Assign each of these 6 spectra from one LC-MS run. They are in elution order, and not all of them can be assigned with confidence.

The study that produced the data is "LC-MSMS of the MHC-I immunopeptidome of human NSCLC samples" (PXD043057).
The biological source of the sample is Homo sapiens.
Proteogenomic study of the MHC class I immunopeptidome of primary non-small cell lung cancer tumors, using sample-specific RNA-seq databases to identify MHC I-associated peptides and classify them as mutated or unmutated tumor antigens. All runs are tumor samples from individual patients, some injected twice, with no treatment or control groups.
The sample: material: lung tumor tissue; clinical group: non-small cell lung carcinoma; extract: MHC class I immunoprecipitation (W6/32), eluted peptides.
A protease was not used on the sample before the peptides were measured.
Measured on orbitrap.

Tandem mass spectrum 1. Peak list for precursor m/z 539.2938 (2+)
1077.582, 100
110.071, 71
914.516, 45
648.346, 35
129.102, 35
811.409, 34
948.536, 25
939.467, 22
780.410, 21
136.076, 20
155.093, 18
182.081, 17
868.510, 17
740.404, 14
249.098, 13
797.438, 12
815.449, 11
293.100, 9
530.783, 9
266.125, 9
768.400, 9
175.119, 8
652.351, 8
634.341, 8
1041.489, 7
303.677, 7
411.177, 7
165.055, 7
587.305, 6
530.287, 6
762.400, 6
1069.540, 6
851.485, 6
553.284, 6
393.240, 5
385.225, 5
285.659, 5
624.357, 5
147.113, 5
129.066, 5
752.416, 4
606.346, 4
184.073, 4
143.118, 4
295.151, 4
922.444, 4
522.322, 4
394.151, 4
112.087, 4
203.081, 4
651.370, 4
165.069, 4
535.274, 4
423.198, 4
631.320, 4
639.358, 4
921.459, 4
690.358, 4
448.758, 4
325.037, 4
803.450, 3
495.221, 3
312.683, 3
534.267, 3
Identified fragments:
mz,ion
182.081,y1
948.536,y7
285.659,b4^2
797.438,b6
448.758,b7^2
803.450,y6-NH3
553.284,b4-NH3
651.370,b5-H2O
652.351,b5-NH3
780.410,b6-NH3
530.287,precursor-H2O^2
530.783,precursor-NH3^2
1077.582,precursor
112.087,imm(R-NH3)
136.076,imm(Y)
Best hit: EQRRVQVY
Match confidence: 80%

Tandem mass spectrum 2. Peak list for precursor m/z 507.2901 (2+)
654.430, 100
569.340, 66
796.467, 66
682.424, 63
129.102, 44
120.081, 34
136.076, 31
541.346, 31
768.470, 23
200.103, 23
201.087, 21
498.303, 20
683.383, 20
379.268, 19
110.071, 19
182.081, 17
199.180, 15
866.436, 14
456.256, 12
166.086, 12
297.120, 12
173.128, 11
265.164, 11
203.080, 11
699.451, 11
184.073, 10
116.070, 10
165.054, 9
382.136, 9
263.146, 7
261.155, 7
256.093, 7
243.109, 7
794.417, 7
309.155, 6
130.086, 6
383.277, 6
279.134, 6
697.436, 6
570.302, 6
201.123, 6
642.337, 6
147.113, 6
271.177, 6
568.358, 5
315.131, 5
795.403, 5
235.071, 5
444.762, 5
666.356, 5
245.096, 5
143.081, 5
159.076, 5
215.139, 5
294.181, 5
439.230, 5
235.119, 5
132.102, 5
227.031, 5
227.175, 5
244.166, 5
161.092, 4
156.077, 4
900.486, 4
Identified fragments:
mz,ion
900.486,y8
227.175,b2
383.277,b3
498.303,b4
569.340,b5
682.424,b6
796.467,b7
200.103,y2-H2O
201.087,y2-NH3
315.131,y3-NH3
199.180,a2
541.346,a5
654.430,a6
768.470,a7
456.256,int(LRDA)
Best hit: ILRDALNQA
Match confidence: 98%
Modified residues: none

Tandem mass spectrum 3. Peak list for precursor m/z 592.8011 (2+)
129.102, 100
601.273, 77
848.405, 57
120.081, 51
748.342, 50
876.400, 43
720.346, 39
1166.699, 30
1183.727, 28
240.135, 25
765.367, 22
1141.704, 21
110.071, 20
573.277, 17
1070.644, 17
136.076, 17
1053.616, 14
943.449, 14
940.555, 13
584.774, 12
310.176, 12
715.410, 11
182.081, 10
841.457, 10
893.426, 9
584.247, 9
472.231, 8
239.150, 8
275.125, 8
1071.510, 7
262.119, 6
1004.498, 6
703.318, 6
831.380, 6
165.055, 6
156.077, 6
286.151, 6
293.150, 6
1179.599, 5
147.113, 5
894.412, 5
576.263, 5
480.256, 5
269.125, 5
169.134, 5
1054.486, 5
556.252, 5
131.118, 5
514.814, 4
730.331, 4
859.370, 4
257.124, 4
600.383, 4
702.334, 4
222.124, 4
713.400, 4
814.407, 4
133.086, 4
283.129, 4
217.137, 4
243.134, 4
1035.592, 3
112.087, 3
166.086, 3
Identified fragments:
mz,ion
182.081,y1
283.129,y2
814.407,y6
943.449,y7
472.231,y7^2
1071.510,y8
1054.486,y8-NH3
112.087,imm(R-NH3)
120.081,imm(F)
136.076,imm(Y)
Best hit: IQEERFVTY
Match confidence: 45%
Likely also present: REWEFQKY/2 at m/z 593.29, with b2 286.151, y2 310.176, b4 601.273, b5 748.342, b6 876.400, b7 1004.498

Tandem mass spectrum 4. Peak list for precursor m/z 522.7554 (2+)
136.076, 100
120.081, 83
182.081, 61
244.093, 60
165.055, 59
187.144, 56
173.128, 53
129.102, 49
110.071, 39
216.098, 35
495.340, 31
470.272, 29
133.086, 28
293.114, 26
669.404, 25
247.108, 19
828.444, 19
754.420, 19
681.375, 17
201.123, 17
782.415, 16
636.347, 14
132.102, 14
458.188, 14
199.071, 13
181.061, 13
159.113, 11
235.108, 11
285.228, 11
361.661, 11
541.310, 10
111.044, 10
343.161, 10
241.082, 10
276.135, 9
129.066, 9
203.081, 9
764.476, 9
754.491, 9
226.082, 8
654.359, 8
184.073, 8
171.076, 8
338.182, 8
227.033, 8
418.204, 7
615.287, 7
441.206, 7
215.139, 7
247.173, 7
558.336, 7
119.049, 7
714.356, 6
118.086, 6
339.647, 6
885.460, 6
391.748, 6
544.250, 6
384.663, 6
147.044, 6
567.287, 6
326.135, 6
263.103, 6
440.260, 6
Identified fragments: no assignments
Best hit: no confident match

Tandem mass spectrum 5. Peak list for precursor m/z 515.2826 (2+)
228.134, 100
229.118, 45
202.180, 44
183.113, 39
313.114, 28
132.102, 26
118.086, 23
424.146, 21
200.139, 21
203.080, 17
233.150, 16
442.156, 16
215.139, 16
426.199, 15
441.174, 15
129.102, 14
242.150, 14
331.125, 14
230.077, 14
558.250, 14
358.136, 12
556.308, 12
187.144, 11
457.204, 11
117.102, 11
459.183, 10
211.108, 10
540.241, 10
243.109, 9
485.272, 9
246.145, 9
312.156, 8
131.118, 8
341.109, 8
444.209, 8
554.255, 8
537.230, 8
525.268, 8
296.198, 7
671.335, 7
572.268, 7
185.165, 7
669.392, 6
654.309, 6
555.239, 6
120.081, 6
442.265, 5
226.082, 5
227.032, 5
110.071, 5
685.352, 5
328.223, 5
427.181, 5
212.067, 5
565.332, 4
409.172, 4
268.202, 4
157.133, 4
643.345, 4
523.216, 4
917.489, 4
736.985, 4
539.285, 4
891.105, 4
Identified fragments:
mz,ion
118.086,y1
246.145,y2
228.134,b2
457.204,b4
558.250,b5
671.335,b6
229.118,y2-NH3
211.108,b2-NH3
540.241,b5-H2O
654.309,b6-NH3
200.139,a2
643.345,a6
313.114,int(NDT-H2O)
328.223,int(TLL)
331.125,int(NDT)
358.136,int(QND)
444.209,int(NDTL)
459.183,int(QNDT)
Best hit: VQNDTLLQV
Match confidence: 98%
Modified residues: none

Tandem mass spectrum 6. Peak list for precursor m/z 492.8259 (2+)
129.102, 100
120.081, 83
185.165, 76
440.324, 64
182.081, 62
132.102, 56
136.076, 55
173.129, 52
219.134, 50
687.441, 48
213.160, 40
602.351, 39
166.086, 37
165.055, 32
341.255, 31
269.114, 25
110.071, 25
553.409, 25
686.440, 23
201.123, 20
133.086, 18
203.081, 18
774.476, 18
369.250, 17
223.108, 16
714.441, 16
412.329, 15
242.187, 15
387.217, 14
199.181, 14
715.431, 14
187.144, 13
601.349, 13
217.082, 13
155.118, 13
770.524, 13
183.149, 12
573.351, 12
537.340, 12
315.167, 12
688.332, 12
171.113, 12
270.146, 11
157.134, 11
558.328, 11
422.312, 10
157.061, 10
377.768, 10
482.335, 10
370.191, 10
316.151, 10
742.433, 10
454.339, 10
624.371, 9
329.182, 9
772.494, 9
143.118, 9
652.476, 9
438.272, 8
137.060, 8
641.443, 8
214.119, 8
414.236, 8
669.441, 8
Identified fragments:
mz,ion
132.102,y1
219.134,y2
772.494,y7
213.160,b2
341.255,b3
440.324,b4
553.409,b5
652.476,b6
201.123,y2-H2O
315.167,y3-H2O
316.151,y3-NH3
414.236,y4-H2O
422.312,b4-H2O
185.165,a2
412.329,a4
454.339,int(LKVI)
Best hit: VLKVIVNSL
Match confidence: 98%
Modified residues: none